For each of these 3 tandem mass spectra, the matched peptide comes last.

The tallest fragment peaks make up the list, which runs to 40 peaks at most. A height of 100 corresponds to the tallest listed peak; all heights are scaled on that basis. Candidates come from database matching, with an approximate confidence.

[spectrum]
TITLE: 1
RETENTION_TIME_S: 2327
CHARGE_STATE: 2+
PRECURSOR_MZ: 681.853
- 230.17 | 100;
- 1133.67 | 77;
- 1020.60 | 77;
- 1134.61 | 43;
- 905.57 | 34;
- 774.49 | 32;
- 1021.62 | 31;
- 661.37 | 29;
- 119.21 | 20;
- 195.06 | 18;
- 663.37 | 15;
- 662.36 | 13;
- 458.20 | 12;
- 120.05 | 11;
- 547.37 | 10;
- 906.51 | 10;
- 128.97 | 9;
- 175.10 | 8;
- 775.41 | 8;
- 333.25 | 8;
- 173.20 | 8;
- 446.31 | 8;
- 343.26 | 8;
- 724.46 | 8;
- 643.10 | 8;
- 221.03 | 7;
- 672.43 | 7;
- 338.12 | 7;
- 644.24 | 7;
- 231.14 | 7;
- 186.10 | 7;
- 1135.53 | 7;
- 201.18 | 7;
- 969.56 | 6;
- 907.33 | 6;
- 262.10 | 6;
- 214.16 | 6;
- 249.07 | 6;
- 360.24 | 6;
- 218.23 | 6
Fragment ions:
175.10,y1+
262.10,y2+
333.25,y3+
446.31,y4+
547.37,y5+
661.37,y6+
774.49,y7+
905.57,y8+
1020.60,y9+
1133.67,y10+
230.17,b2+
343.26,b3+
458.20,b4+
662.36,y6+ M+1
775.41,y7+ M+1
906.51,y8+ M+1
1021.62,y9+ M+1
1134.61,y10+ M+1
Candidates: {"TQIDMLNTLASR": "99%"}

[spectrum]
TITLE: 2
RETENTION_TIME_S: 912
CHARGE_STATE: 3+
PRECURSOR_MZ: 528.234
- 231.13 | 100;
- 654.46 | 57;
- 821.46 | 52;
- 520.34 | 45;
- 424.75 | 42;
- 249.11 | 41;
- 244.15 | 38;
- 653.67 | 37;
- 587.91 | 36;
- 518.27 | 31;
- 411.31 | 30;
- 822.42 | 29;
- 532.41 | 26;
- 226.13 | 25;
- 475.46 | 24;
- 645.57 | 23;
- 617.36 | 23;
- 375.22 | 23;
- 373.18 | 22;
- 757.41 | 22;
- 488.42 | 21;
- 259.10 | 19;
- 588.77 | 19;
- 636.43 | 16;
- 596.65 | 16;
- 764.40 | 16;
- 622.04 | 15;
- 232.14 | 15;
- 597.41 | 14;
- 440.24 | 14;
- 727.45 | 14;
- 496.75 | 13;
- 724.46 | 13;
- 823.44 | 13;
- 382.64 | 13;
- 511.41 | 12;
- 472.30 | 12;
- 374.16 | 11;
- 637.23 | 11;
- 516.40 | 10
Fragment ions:
244.15,y2+
375.22,y3+
724.46,y6+
821.46,y7+
411.31,y7++
475.46,y8++
532.41,y9++
653.67,y11++
727.45,y12++
520.34,b4+
226.13,y2-H2O+
472.30,y4-H2O+
259.10,b2-H2O+
617.36,b5-NH3+
249.11,a2+
822.42,y7+ M+1
Candidates: {"EFNENKPSM(ox)DMPK": "98%"}

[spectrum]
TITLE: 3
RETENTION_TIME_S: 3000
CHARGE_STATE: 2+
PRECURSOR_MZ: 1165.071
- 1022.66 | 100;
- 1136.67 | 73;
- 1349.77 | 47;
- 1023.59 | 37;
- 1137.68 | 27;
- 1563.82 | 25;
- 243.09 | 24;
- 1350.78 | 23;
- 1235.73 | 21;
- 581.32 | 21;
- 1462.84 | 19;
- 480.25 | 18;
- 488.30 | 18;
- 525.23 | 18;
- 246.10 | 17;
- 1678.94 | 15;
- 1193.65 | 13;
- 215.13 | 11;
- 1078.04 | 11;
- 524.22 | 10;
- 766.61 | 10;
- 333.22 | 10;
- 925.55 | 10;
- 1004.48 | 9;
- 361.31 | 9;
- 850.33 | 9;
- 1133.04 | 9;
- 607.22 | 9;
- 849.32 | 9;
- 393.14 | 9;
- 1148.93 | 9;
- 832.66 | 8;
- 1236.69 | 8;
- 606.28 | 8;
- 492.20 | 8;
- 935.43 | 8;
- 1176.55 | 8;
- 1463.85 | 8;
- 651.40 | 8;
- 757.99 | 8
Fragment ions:
246.10,y2+
333.22,y3+
480.25,y4+
581.32,y5+
925.55,y9+
1022.66,y10+
1136.67,y11+
1235.73,y12+
1349.77,y13+
1462.84,y14+
1563.82,y15+
1678.94,y16+
243.09,b2+
488.30,b4+
651.40,b5+
1193.65,b10+
849.32,b7-H2O+
850.33,b7-NH3+
1176.55,b10-NH3+
215.13,a2+
1023.59,y10+ M+1
1137.68,y11+ M+1
1236.69,y12+ M+1
1350.78,y13+ M+1
1463.85,y14+ M+1
Candidates: {"LEMNYDTLNVNPGSSITFSVK": "99%"}

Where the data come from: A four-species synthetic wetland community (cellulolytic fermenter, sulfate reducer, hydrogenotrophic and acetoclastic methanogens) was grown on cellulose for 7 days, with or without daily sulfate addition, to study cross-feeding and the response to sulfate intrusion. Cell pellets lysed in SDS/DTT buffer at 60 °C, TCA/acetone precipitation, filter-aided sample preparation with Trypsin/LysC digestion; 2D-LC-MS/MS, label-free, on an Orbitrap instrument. The digesting enzyme was trypsin. Mass spectrometer LTQ Orbitrap Elite, fragmentation HCD. Fragment masses are of low resolution, good to about 0.5 m/z.